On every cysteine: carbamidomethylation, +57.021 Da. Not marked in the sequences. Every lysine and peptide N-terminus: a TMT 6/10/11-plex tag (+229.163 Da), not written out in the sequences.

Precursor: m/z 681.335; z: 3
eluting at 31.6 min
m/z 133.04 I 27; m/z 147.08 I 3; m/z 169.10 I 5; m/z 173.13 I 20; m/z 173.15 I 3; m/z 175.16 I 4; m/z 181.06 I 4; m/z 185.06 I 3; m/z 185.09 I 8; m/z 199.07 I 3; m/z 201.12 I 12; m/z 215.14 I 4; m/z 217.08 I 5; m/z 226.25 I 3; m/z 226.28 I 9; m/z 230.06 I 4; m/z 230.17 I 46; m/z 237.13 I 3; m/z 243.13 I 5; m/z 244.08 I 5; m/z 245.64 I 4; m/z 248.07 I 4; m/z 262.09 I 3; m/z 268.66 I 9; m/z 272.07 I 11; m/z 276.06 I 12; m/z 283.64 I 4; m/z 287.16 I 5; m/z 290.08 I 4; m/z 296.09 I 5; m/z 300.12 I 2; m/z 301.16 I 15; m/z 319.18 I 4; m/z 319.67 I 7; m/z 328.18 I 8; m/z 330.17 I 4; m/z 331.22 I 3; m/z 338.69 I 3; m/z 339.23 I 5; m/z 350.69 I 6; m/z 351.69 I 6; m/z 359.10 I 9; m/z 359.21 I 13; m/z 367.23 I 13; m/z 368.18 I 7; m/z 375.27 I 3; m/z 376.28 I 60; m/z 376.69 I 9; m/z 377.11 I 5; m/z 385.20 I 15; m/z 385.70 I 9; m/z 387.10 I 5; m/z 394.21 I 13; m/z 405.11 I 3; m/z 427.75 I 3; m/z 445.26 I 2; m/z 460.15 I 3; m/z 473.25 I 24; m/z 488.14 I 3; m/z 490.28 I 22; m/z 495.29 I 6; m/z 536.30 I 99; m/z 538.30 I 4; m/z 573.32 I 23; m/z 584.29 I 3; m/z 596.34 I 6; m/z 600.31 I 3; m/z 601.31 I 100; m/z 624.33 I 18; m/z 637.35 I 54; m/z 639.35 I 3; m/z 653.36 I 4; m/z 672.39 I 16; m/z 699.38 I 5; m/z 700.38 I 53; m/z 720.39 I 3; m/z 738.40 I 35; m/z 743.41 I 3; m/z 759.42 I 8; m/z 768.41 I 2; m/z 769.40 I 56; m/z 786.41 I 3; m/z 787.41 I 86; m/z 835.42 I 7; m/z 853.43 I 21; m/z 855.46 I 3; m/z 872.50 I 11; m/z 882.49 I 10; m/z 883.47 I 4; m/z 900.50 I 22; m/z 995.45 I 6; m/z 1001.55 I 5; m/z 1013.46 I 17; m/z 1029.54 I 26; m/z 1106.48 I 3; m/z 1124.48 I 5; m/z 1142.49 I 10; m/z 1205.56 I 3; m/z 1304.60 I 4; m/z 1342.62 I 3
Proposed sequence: ENQVSIECDTTCK
Estimated confidence: near certain
Modifications: only the fixed ones
Theoretical neutral mass: 2040.9862 Da
Intensity explained: 78%
Bonds covered: 12 of 12
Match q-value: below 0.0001
Assigned peaks:
376.28  y1
536.30  y2
268.66  y2²⁺
637.35  y3
319.18  y3²⁺
738.40  y4
853.43  y5
1013.46  y6
1142.49  y7
1342.62  y9
359.21  b1
473.25  b2
601.31  b3
700.38  b4
787.41  b5
900.50  b6
1029.54  b7
1304.60  b9
720.39  y4-H2O
835.42  y5-H2O
995.45  y6-H2O
1124.48  y7-H2O
584.29  b3-NH3
769.40  b5-H2O
882.49  b6-H2O
883.47  b6-NH3
331.22  a1
445.26  a2
573.32  a3
672.39  a4
759.42  a5
872.50  a6
1001.55  a7
173.13  internal SI-CO
199.07  internal DT-H2O
201.12  internal SI
215.14  internal IE-CO
217.08  internal DT
243.13  internal IE
244.08  internal TC-H2O
248.07  internal CD-CO
262.09  internal TC
272.07  internal EC-H2O
276.06  internal CD
290.08  internal EC
330.17  internal SIE
359.10  internal CDT-H2O
377.11  internal CDT
387.10  internal ECD-H2O
405.11  internal ECD
133.04  imm C(cam)
230.17  cleaved tag

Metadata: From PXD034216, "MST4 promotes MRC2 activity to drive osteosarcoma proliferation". Material from Homo sapiens was analysed. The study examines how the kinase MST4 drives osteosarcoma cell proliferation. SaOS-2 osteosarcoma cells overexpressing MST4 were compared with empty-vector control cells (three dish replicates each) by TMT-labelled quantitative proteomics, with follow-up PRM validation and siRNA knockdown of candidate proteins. Sample conditions: strain: SaOS-2; material: osteosarcoma cells; tmt mix: MST4 overexpression and empty vector control, three replicates each. enzyme=trypsin. MS2 spectra: HCD, acquired on Orbitrap Fusion.